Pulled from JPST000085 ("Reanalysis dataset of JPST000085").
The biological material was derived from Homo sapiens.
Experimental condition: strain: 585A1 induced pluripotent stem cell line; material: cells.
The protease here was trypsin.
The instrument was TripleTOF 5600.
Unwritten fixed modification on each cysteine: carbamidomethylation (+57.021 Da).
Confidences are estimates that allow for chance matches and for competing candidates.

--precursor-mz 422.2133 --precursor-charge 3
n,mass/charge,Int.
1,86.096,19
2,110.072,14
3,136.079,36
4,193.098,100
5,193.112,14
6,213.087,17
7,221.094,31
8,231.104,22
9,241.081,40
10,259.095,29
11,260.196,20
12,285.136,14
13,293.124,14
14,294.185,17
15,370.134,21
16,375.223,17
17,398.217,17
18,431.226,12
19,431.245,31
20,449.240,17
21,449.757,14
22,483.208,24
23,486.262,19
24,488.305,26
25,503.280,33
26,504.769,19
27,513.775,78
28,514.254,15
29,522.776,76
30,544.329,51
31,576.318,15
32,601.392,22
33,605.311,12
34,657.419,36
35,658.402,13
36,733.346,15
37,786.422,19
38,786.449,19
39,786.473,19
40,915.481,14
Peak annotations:
ion	m/z
y2	294.19
y3	431.25
y4	544.33
y5	657.42
y6	786.45
y8(2+)	522.78
b2	221.09
y8-H2O(2+)	513.78
y8-NH3(2+)	514.25
a2	193.10
int EE	259.10
int HF	285.14
imm. L/I	86.10
imm. H	110.07
imm. Y	136.08
Proposed sequence: GYEEEIIHFK
Conf.: high, 99%
Precursor mass error: +3.6 ppm | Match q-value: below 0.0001 | Source protein: DNA repair protein RAD50 (RAD50, Q92878) | Protein positions: 1080-1089 | Taxon: Homo sapiens | Observed mass: 1263.618 Da | Order not shown by the fragments: G1-Y2, F9-K10